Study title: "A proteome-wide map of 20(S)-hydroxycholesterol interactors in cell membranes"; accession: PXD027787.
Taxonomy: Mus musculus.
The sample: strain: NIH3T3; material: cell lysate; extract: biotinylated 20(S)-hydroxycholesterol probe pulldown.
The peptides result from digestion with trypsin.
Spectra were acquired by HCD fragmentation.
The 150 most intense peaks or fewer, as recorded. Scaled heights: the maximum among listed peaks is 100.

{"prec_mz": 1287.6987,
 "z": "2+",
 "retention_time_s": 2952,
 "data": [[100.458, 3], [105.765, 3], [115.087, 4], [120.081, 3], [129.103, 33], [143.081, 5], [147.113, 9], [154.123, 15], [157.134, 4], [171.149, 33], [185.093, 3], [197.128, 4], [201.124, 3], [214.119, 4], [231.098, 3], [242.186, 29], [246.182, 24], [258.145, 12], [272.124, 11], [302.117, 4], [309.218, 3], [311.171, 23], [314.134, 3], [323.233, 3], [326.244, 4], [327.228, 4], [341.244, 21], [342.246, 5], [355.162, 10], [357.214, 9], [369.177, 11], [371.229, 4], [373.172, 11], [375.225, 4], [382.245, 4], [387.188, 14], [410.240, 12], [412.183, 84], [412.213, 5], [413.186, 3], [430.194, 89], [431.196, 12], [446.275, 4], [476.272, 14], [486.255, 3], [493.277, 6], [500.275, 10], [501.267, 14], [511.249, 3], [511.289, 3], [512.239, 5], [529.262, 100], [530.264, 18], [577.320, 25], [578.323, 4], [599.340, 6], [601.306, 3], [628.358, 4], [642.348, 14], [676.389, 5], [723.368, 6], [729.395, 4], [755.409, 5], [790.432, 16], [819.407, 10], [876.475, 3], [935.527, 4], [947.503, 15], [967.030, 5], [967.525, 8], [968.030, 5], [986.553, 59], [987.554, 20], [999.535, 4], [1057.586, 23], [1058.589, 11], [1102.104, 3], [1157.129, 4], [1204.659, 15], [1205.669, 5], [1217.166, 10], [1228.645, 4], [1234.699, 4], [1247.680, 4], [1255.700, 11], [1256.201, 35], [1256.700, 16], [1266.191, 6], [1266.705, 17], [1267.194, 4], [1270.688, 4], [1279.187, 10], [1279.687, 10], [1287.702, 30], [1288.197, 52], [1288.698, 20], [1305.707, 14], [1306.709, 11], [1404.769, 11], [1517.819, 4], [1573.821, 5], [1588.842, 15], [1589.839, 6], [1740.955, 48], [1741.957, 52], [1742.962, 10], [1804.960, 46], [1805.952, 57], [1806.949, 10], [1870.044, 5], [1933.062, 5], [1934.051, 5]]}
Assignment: (carb)-VETGVLKPGM(ox)VVTFAPVNVTTEVK (prob. 0.90)
Modified residues: carbamylation on the N-terminus and oxidation on M10
Chemical formula: C115H192N28O36S
Monoisotopic mass: 2573.3775 Da
Share of listed intensity explained: 79%
Backbone bonds with an ion: 19 of 23
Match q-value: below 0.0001
Protein's organism: Mus musculus
Precursor neutral mass: 2573.383 Da
Residues the ladder does not order: P8-V11, P16-V17
Peak assignments: 147.113 -> y1, 246.182 -> y2, 375.225 -> y3, 476.272 -> y4, 577.320 -> y5, 676.389 -> y6, 790.432 -> y7, 986.553 -> y9, 1057.586 -> y10, 1204.659 -> y11, 1305.707 -> y12, 1404.769 -> y13, 1804.960 -> y17, 1933.062 -> y18, 967.030 -> y18++, 143.081 -> b1, 272.124 -> b2, 373.172 -> b3, 430.194 -> b4, 529.262 -> b5, 642.348 -> b6, 1588.842 -> b15, 999.535 -> b19++, 129.103 -> y1-H2O, 357.214 -> y3-H2O, 1740.955 -> y17-CH4SO, 355.162 -> b3-H2O, 412.183 -> b4-H2O, 511.249 -> b5-H2O, 115.087 -> a1, 501.267 -> a5, 1255.700 -> precursor-CH4SO++, 1279.187 -> precursor-NH3++, 1287.702 -> precursor++, 197.128 -> int PV, 201.124 -> int VT, 214.119 -> int VN, 231.098 -> int ET, 242.186 -> int LK, 258.145 -> int TGV, 302.117 -> int PGM(ox), 311.171 -> int PVN, 371.229 -> int TGVL, 387.188 -> int ETGV, 410.240 -> int PVNV, 511.289 -> int PVNVT, 601.306 -> int PGM(ox)VVT, 120.081 -> imm. F, 413.186 -> b4-H2O isotope, 431.196 -> b4 isotope, 530.264 -> b5 isotope, 578.323 -> y5 isotope, 967.525 -> y18++ isotope, 968.030 -> y18++ 2nd isotope, 987.554 -> y9 isotope, 1058.589 -> y10 isotope, 1205.669 -> y11 isotope, 1279.687 -> precursor-NH3++ isotope, 1288.197 -> precursor++ isotope, 1288.698 -> precursor++ 2nd isotope, 1306.709 -> y12 isotope, 1589.839 -> b15 isotope, 1741.957 -> y17-CH4SO isotope, 1742.962 -> y17-CH4SO 2nd isotope, 1805.952 -> y17 isotope, 1806.949 -> y17 2nd isotope, 1934.051 -> y18 isotope